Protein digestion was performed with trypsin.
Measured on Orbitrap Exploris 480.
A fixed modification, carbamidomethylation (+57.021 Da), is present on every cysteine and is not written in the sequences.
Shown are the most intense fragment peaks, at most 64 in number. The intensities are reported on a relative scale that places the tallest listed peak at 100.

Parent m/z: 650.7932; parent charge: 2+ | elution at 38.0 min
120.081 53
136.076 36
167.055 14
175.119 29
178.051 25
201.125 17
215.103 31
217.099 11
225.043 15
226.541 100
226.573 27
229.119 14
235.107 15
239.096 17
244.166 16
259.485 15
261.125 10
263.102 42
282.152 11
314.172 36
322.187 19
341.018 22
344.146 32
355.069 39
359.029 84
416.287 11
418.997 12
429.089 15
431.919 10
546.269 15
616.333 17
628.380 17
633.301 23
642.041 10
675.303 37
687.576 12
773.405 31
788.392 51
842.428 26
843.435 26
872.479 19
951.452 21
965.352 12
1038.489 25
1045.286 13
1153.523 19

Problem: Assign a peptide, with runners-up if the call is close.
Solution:
1. FDSYLEQENR (99%)

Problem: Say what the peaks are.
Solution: 120.08 is Imm-F, 136.08 is Imm-Y, 175.12 is y1, 235.11 is a2, 263.10 is b2, 546.27 is y4, 675.30 is y5, 788.39 is y6, 951.45 is y7, 1038.49 is y8, 1153.52 is y9

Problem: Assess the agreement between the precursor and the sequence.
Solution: -1.0 ppm, based on a calculated m/z of 650.7938.

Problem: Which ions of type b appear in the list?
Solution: b2.

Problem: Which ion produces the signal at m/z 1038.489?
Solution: What appears at m/z 1038.489 is y8, namely the last 8 residues (SYLEQENR), charge 1+.

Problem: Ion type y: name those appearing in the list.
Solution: y1, y4, y5, y6, y7, y8 and y9.